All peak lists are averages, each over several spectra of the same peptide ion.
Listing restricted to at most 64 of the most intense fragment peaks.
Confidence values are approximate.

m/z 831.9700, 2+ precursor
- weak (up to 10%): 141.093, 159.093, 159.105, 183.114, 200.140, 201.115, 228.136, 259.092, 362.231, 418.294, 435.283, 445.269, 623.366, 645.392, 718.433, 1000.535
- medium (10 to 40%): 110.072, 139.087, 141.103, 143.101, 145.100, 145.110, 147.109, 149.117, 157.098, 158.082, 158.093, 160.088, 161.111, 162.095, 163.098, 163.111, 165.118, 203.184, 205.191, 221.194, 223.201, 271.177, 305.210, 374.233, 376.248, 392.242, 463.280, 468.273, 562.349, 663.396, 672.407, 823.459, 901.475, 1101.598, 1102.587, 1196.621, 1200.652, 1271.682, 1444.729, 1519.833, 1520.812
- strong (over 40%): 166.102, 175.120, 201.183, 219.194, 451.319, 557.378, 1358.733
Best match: (+304.21)-SAVTVNDDGLVLR
Certainty: 99%
PTMs: an iTRAQ 8-plex tag on the N-terminus | Formula: C64[13C]7H123N20[15N]O24 | Theoretical neutral mass: 1661.9255 Da | Order not fixed by the main ion series: N6-D7, G9-L12
What each peak is:
158.09 y1-NH3
175.12 y1
271.18 y2-NH3
305.21 whole tag
392.24 b1
435.28 a2
445.27 b2-H2O
463.28 b2
557.38 y5
562.35 b3
645.39 b4-H2O
663.40 b4
672.41 y6
823.46 precursor-NH3 2+
901.48 y8
1000.54 y9
1101.60 y10
1102.59 y10 iso1
1200.65 y11
1271.68 y12
1358.73 b11-NH3

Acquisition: Species: Escherichia coli. Which fragmentation method? HCD.